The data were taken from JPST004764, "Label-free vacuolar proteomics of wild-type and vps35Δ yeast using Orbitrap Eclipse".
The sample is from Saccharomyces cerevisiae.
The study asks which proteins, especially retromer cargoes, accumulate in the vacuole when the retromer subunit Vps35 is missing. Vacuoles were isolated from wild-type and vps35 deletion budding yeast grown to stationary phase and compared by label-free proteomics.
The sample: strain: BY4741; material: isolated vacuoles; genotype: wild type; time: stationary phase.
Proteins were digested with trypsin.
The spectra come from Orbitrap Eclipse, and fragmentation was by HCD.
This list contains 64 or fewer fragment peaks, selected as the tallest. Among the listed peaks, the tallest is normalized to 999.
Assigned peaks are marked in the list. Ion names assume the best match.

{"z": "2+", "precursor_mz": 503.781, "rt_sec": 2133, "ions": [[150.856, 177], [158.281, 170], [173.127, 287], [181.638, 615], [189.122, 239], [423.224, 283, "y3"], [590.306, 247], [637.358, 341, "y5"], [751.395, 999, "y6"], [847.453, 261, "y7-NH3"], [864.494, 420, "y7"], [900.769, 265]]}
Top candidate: AALNTLFEK
P(correct): 99%
Alternative assignments: none
Modified residues: none
Bond coverage: 4 of 8
Taxon: Saccharomyces cerevisiae
Precursor neutral mass: 1005.547 Da
Order not shown by the fragments: T5-L6, F7-K9